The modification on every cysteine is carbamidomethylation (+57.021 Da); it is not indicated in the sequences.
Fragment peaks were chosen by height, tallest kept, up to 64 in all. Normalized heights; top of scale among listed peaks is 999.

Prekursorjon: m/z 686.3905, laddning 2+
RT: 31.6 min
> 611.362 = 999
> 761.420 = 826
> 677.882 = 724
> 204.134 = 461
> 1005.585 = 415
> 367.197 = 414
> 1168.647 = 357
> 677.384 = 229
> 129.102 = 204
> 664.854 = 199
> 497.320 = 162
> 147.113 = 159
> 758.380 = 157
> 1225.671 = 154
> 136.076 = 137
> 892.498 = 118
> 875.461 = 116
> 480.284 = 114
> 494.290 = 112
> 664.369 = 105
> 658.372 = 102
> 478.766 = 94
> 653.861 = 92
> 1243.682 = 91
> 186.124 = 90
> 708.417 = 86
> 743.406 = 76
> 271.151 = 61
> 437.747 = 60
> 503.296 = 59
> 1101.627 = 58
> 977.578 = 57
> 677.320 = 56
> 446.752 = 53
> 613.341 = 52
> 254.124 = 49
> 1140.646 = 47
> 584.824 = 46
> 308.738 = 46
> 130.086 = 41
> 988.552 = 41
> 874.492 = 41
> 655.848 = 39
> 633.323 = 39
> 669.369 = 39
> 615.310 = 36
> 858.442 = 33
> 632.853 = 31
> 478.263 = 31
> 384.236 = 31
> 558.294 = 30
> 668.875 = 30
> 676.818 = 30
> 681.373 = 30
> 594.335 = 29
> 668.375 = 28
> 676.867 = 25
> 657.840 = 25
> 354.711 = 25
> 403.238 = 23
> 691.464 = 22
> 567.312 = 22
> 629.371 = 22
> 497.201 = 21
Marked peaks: 129.102 (y1-H2O), 130.086 (y1-NH3), 136.076 (imm(Y)), 147.113 (y1), 186.124 (y2-H2O), 204.134 (y2), 254.124 (b2-NH3), 271.151 (b2), 354.711 (b6 2+), 367.197 (y3), 384.236 (b3), 403.238 (b7 2+), 437.747 (b8-H2O 2+), 446.752 (b8 2+), 480.284 (y4), 494.290 (b9-H2O 2+), 497.320 (b4), 503.296 (b9 2+), 558.294 (internal PPSLY), 567.312 (y5), 584.824 (b10 2+), 594.335 (b5-NH3), 611.362 (b5), 613.341 (b11 2+), 615.310 (internal PPSLYG), 629.371 (y11 2+), 664.369 (y6), 677.384 (p-H2O 2+), 677.882 (p-NH3 2+), 708.417 (b6), 743.406 (y7-H2O), 761.420 (y7), 858.442 (y8-NH3), 874.492 (b8-H2O), 875.461 (y8), 892.498 (b8), 988.552 (y9), 1005.585 (b9), 1101.627 (y10), 1140.646 (a10), 1168.647 (b10), 1225.671 (b11)
Rank 1: NRILNPPSLYGK 99%
PTMs: none
Formula: C62H102N18O17
Monoisotopic mass: 1370.7670 Da
Error: -0.4 ppm
Observed mass: 1370.766 Da
Stretches of unproven order: none

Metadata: Sample details: run type: standard. The peptide ions were fragmented by HCD. Origin: chemical peptide synthesis.